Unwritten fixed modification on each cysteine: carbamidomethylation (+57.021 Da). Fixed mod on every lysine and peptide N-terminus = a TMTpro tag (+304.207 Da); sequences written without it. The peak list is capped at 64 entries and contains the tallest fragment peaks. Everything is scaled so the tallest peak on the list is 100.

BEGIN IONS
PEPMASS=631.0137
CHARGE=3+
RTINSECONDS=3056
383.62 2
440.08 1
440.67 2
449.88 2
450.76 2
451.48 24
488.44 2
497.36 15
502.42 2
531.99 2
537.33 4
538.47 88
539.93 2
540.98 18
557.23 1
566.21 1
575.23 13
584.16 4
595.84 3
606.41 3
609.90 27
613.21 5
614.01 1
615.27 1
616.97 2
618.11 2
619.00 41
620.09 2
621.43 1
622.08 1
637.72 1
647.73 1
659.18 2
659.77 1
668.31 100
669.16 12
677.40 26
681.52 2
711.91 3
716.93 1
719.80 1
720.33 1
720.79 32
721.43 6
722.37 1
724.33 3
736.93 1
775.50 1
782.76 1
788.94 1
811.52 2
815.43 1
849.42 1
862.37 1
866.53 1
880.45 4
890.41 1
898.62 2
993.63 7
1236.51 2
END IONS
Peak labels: [(451.48, "y1 +K"), (538.47, "y2 +S"), (811.52, "y5 +SSV"), (898.62, "y6 +S"), (449.88, "y6^2+"), (880.45, "b6"), (993.63, "b7 +I"), (540.98, "b8^2+ +S"), (720.79, "b12^2+"), (575.23, "b9-H2O^2+"), (619.00, "b10-H2O^2+"), (668.31, "b11-H2O^2+"), (711.91, "b12-H2O^2+"), (497.36, "b7^2+ or y7-H2O^2+"), (677.40, "b4-H2O or b11^2+")]
Matches: {"SSSEANISSSVSK": 0.99}
Molecular formula: C66[13C]14H137N17[15N]4O30
Monoisotopic mass: 1890.0191 Da
Precursor error: +0.1 ppm
Matched intensity: 76%
Cleavages seen: 5 of 12
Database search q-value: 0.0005
Protein match: CDKN2A-interacting protein (Cdkn2aip, Q8BI72)
Protein positions: 317-329
Precursor neutral mass: 1890.019 Da

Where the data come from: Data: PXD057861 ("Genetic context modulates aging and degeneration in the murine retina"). The sample material stems from Mus musculus. Sample details: material: retina; mixed conditions: nine mouse strains at 4, 12 and 18 months, both sexes, plus pooled carrier channel. Enzymatic digestion was performed using trypsin. Instrument: Orbitrap Eclipse, CID. MS2 resolution: low (0.5 m/z tolerance).